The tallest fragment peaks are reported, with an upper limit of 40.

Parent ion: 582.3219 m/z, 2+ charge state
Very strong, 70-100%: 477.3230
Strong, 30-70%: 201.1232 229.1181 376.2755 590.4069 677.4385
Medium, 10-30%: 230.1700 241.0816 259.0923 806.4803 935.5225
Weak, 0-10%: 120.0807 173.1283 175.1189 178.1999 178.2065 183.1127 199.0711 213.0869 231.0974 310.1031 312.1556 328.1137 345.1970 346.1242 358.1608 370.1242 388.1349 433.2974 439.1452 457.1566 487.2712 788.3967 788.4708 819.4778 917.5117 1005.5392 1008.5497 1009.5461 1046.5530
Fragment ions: 201.1232 a(2), 229.1181 b(2), 230.1700 cleaved tag, 231.0974 int EE-CO, 241.0816 int EE-H2O, 259.0923 int EE, 328.1137 int EES-H2O, 346.1242 int EES, 358.1608 b(3), 370.1242 int EEE-H2O, 376.2755 y(1), 388.1349 int EEE, 477.3230 y(2), 590.4069 y(3), 677.4385 y(4), 788.4708 y(5)-H2O, 806.4803 y(5), 917.5117 y(6)-H2O, 935.5225 y(6), 1046.5530 y(7)-H2O
Suggested sequence: VEEESITK(tmt) [99%]
Modified residues: a TMT 6/10/11-plex tag on K8; Calculated monoisotopic mass: 1162.6284 Da; Error: +0.7 ppm; Intensity explained: 82%; Cleavages seen: 6 of 7; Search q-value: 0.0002; Observed mass: 1162.629 Da

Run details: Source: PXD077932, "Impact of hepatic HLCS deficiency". This sample is of Mus musculus origin. For digestion, trypsin was used. MS2 spectra: HCD, acquired on Orbitrap Fusion Lumos.